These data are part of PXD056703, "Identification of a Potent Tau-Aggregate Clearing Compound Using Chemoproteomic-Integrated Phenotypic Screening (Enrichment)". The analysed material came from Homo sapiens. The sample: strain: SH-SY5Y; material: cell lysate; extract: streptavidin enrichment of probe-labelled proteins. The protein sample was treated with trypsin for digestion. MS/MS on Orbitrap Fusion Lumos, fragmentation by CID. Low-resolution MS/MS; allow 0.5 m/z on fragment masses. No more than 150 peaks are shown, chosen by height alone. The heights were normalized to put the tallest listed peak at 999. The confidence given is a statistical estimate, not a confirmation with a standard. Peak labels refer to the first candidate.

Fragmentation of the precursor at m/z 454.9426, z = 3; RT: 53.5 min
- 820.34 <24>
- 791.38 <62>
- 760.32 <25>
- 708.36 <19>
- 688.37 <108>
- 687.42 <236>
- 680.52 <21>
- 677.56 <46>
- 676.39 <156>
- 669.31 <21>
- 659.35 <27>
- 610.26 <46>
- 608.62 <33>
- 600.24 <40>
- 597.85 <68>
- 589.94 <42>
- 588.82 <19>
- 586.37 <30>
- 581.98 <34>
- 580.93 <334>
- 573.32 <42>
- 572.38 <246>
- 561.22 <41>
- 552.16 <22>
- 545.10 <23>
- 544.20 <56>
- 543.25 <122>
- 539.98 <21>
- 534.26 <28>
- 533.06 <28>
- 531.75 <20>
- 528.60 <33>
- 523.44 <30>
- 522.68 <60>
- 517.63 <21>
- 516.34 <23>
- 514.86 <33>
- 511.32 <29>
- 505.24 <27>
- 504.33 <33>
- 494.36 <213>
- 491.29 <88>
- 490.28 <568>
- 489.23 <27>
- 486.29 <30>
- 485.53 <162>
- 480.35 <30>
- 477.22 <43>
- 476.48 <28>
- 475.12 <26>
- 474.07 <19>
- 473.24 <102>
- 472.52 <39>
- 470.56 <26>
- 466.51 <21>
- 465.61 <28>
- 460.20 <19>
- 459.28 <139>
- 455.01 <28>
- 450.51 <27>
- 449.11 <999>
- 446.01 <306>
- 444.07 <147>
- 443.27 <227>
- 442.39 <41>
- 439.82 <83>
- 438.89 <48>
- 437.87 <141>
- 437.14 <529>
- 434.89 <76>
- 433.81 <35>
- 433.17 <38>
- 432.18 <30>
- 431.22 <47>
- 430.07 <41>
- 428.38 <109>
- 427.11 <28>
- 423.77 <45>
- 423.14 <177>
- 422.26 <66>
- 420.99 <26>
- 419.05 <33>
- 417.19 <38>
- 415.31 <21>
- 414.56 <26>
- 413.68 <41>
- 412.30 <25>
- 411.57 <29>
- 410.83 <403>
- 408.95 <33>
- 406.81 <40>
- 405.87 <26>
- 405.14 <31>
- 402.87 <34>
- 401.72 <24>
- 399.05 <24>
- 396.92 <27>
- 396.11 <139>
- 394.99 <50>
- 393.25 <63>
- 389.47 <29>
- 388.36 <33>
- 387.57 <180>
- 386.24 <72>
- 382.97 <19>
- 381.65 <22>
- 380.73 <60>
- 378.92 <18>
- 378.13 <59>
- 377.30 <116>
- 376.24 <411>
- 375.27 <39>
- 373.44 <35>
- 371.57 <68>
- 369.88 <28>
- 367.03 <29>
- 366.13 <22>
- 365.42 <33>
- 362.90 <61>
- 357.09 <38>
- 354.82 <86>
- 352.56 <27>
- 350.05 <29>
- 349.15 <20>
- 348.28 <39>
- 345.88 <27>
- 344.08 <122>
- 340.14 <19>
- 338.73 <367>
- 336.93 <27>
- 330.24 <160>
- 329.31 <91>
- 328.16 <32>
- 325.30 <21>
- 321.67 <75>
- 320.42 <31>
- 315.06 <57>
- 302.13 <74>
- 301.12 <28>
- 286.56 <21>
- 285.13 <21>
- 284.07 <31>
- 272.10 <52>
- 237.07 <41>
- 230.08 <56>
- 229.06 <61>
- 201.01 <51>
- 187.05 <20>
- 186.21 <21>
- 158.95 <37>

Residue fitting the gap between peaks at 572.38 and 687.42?
The distance between the peaks is 115.04, which fits the residue mass of aspartate (D), 115.03.

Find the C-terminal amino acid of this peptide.
Lysine (K).

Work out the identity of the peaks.
338.73 = y3++, 344.08 = b4++, 376.24 = y1, 377.30 = y1 M+1, 396.11 = y4++, 428.38 = b5-H2O++, 437.14 = b5++, 449.11 = p-H2O+++, 459.28 = b2, 460.20 = b2 M+1, 473.24 = y2-NH3, 474.07 = y2-NH3 M+1, 490.28 = y2, 491.29 = y2 M+1, 494.36 = b6++, 572.38 = b3, 573.32 = b3 M+1, 676.39 = y3, 677.56 = y3 M+1, 687.42 = b4, 688.37 = b4 M+1, 791.38 = y4

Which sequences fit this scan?
TK[+229.1629]IDWNK[+229.1629] - high

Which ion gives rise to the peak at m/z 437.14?
Peak m/z 437.14 -> b5++: the first 5 residues (TKIDW), charge 2+.

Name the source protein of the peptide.
F-actin-capping protein subunit alpha-1 (CAPZA1, P52907), residues 267 to 273 (other genes whose proteins hold it: 1).

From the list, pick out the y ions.
y1, y2, y3 and y4.